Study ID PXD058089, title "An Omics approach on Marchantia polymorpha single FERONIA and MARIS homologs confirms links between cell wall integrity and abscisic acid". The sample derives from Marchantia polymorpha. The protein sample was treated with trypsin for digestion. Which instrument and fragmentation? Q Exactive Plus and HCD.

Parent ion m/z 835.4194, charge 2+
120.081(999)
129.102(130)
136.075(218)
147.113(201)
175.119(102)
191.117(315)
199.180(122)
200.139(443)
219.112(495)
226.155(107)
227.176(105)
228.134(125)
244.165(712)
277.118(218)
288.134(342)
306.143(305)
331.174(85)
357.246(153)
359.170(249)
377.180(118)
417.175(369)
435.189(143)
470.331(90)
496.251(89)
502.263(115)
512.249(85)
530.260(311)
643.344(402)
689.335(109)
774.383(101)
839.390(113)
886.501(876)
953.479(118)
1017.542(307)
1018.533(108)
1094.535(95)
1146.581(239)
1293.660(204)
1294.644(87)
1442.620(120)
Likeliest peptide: FASAFEMPGFDIIPK (confidence 99%)
Mods: none
Formula: C80H116N16O21S
Explained intensity: 78%
Cleavages seen: 10 of 14
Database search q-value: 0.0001
Protein match: Serine hydroxymethyltransferase (AXG93_1962s1250, A0A176WDF2)
Observed mass: 1668.824 Da
Order not fixed by the main ion series: F1-A2, P8-D11
Annotated peaks:
120.081(999) [F immonium]
129.102(130) [y_1-H2O]
136.075(218) [unassigned]
147.113(201) [y_1]
175.119(102) [unassigned]
191.117(315) [a_2]
199.180(122) [internal-II-CO]
200.139(443) [unassigned]
219.112(495) [b_2]
226.155(107) [y_2-H2O]
227.176(105) [internal-II]
228.134(125) [unassigned]
244.165(712) [y_2]
277.118(218) [internal-FE]
288.134(342) [b_3-H2O]
306.143(305) [b_3]
331.174(85) [unassigned]
357.246(153) [y_3]
359.170(249) [b_4-H2O]
377.180(118) [b_4]
417.175(369) [internal-PGFD]
435.189(143) [internal-SAFE]
470.331(90) [y_4]
496.251(89) [unassigned]
502.263(115) [unassigned]
512.249(85) [unassigned]
530.260(311) [internal-PGFDI]
643.344(402) [internal-PGFDII]
689.335(109) [unassigned]
774.383(101) [unassigned]
839.390(113) [unassigned]
886.501(876) [y_8]
953.479(118) [unassigned]
1017.542(307) [y_9]
1018.533(108) [unassigned]
1094.535(95) [unassigned]
1146.581(239) [y_10]
1293.660(204) [y_11]
1294.644(87) [unassigned]
1442.620(120) [unassigned]